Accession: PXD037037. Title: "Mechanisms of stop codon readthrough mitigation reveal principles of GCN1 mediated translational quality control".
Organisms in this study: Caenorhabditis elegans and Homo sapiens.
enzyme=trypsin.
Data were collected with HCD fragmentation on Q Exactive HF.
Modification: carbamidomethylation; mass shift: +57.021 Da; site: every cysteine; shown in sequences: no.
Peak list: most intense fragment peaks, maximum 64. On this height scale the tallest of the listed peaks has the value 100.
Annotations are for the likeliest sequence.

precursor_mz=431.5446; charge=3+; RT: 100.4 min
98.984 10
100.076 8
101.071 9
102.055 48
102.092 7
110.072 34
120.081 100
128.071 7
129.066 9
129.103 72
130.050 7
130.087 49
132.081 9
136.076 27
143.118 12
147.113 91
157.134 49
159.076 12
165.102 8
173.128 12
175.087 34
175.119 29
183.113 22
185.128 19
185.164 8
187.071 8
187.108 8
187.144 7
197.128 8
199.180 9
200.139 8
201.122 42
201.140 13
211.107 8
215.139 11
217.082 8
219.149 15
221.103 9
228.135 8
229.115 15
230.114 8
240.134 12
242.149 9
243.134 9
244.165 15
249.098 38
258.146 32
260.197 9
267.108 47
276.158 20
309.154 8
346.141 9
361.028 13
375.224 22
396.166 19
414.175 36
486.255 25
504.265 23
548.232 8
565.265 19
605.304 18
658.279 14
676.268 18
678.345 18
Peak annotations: {"147.113": "y1 +K", "276.158": "y2 +E", "375.224": "y3 +V", "504.265": "y4 +E", "267.108": "b2 +EH", "414.175": "b3 +F", "676.268": "b5 +FD", "129.103": "y1-H2O", "130.087": "y1-NH3", "258.146": "y2-H2O", "486.255": "y4-H2O", "249.098": "b2-H2O", "396.166": "b3-H2O", "102.055": "a1", "215.139": "int(IE-CO)", "243.134": "int(IE)", "110.072": "imm(H)", "120.081": "imm(F)"}
Leading candidate: EHFFDIEVEK
Probability: 99%
Mods: none
Monoisotopic mass: 1291.6085 Da
Mass error: +2.7 ppm
Matched intensity: 53%
Backbone bonds with an ion: 7 of 9
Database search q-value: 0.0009
Protein match: MYG1 protein C27H6.8 (C27H6.8, O17606)
Location: 230-239
Taxon: Caenorhabditis elegans
Precursor neutral mass: 1291.612 Da